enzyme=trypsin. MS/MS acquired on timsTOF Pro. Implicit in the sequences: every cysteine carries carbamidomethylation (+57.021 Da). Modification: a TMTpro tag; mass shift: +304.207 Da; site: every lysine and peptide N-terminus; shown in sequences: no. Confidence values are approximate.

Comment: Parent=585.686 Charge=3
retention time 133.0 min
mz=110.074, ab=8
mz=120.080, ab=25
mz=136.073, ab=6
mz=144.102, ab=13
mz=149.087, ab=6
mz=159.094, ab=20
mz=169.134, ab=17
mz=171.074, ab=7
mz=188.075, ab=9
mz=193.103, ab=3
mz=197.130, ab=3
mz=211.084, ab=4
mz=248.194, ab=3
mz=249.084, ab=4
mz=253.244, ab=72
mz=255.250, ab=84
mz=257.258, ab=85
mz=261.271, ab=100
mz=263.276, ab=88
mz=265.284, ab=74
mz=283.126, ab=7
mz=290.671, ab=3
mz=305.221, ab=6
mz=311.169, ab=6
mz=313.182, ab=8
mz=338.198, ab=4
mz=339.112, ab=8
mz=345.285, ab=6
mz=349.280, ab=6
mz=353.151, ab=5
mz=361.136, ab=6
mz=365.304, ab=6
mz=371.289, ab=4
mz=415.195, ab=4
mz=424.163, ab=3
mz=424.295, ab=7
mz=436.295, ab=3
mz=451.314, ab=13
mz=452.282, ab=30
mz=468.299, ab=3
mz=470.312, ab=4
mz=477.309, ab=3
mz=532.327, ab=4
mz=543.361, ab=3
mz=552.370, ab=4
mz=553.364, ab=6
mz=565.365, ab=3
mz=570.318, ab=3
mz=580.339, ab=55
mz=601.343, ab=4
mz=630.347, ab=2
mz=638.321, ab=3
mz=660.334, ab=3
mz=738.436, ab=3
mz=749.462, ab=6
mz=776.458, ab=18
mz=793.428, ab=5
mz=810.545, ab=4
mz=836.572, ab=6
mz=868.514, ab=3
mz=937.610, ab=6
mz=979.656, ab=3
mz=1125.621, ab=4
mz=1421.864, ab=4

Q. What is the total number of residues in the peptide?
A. Residue count: 9.

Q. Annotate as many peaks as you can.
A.
- 451.314: y1
- 552.370: y2
- 738.436: y3
- 452.282: b1
- 580.339: b2
- 776.458: b4
- 424.295: a1
- 120.080: F immonium
- 159.094: W immonium

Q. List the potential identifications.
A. FQPVLQWTK
Match confidence: 0.99

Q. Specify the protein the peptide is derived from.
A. MHC class II regulatory factor RFX1 (H671_3g9839, A0A061ICN8), residues 832 to 840; the same sequence is also encoded elsewhere (other genes: 4).

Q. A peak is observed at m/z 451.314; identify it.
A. m/z 451.314 = y1; the last residue (K), charge 1+.